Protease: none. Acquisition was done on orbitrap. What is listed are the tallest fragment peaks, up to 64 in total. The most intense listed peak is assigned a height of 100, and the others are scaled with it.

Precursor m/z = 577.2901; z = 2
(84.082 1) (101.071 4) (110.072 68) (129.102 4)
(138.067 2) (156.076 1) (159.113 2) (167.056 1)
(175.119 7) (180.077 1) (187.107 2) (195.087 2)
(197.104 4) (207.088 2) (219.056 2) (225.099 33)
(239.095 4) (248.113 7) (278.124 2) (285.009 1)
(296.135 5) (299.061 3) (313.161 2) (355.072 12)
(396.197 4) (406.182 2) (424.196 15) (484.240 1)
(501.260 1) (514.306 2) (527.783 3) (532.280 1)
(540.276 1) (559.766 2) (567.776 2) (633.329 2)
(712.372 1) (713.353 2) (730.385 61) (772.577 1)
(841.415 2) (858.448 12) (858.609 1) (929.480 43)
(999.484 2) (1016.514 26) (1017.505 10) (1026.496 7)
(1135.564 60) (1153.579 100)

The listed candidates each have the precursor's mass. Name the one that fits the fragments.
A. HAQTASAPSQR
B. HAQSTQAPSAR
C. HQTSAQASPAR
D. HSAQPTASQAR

D: HSAQPTASQAR. Number of matched b and y ions: 2 for A, 4 for B, 3 for C and 10 for D.

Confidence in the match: 0.99
Fragment ions:
imm Q: 101.07
imm H: 110.07
y1: 175.12
a2: 197.10
b2-H2O: 207.09
b2: 225.10
b3-H2O: 278.12
b3: 296.14
a4: 396.20
b4-H2O: 406.18
b4: 424.20
y5: 532.28
y6: 633.33
y7-H2O: 712.37
y7-NH3: 713.35
y7: 730.39
y8-NH3: 841.42
y8: 858.45
y9: 929.48
y10-NH3: 999.48
y10: 1016.51
precursor: 1153.58